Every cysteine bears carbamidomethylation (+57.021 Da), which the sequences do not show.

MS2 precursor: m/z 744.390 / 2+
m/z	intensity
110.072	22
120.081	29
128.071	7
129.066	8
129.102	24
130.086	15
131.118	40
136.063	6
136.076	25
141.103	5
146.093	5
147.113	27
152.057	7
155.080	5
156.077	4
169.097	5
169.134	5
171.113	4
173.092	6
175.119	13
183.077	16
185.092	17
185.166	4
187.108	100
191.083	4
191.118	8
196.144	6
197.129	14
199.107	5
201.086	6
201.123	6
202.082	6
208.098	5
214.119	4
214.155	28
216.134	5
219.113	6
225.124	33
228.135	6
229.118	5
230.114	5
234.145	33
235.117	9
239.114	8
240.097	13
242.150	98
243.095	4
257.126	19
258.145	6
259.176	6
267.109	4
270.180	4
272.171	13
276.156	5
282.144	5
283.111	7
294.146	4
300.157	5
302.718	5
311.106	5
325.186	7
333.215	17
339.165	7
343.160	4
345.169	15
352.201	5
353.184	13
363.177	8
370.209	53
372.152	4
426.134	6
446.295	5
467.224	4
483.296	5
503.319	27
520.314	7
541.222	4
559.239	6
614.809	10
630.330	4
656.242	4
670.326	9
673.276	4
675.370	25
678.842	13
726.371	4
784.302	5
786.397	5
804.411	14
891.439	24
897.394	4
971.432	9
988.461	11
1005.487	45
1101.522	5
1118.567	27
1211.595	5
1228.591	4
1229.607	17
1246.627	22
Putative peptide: IQQINSEGDGLVSK
Match confidence: 0.99
Chemical formula: C62H106N18O24; Share of listed intensity explained: 59%; Backbone bonds with an ion: 11 of 13; From protein: Spectrin beta chain (sma-1, G5EFW3); Protein's organism: Caenorhabditis elegans; Precursor neutral mass: 1486.765 Da
Peak annotations:
* 147.113 = y1
* 234.145 = y2
* 333.215 = y3
* 446.295 = y4
* 503.319 = y5
* 675.370 = y7
* 804.411 = y8
* 891.439 = y9
* 1005.487 = y10
* 1118.567 = y11
* 1246.627 = y12
* 242.150 = b2
* 370.209 = b3
* 483.296 = b4
* 129.102 = y1-H2O
* 130.086 = y1-NH3
* 216.134 = y2-H2O
* 786.397 = y8-H2O
* 988.461 = y10-NH3
* 1229.607 = y12-NH3
* 614.809 = y12-H2O^2+
* 678.842 = y13-H2O^2+
* 225.124 = b2-NH3
* 352.201 = b3-H2O
* 353.184 = b3-NH3
* 214.155 = a2
* 169.097 = internal-VS-H2O
* 171.113 = internal-GL
* 187.108 = internal-VS
* 202.082 = internal-NS
* 228.135 = internal-IN
* 257.126 = internal-QQ
* 270.180 = internal-GLV
* 343.160 = internal-GDGL

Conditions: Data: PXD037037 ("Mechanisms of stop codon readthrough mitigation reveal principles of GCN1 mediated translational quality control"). The study covers Caenorhabditis elegans and Homo sapiens. enzyme=trypsin. Instrument = Q Exactive HF; fragmentation = HCD.